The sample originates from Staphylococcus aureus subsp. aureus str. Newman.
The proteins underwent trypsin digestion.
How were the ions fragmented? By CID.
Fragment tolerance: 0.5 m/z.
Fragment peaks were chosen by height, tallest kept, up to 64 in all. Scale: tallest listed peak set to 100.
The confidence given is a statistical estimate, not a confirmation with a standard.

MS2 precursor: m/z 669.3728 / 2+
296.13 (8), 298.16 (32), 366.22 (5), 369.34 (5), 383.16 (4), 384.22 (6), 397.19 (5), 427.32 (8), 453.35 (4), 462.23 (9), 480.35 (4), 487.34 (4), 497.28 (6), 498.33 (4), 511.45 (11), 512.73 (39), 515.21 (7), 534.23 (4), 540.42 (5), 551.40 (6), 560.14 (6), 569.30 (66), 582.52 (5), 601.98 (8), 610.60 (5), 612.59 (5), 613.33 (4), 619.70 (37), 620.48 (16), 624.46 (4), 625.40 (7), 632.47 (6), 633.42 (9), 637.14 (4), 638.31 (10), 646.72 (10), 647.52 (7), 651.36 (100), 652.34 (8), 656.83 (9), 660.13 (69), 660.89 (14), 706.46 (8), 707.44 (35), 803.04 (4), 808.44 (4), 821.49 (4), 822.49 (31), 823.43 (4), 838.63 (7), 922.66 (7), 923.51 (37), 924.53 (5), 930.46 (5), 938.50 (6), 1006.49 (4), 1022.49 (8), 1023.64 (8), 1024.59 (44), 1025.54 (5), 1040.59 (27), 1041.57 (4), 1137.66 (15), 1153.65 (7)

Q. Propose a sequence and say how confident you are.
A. VTITTDSGK[Label:13C(6)15N(2)]EIR[Label:13C(6)15N(4)] - 0.99

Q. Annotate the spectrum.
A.
ion	m/z
y2 +IR[Label:13C(6)15N(4)]	298.16
y3 +E	427.32
y5 +GK[Label:13C(6)15N(2)]	620.48
y6 +S	707.44
y7 +D	822.49
y8 +T	923.51
y8^2	462.23
y9 +T	1024.59
y9^2	512.73
y10 +I	1137.66
y10^2	569.30
y11^2 +T	619.70
b10	1040.59
b11 +I	1153.65
y9-H2O	1006.49
b3-H2O	296.13
b4-H2O	397.19
b6-H2O	613.33
b10-H2O	1022.49
b10-NH3	1023.64
precursor-H2O^2	660.13
y7 iso1	823.43
y8 iso1	924.53
y9 iso1	1025.54
b10 iso1	1041.57

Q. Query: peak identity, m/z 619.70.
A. The m/z 619.70 peak is y11^2, meaning the last 11 residues (TITTDSGKEIR), charge 2+.

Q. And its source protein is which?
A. Glutamyl-aminopeptidase (NWMN_2354, A0A0H3KEZ7), residues 100 to 111.

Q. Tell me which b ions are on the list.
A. b10 and b11.

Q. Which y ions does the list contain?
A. y2, y3, y5, y6, y7, y8, y9, y10 and y11.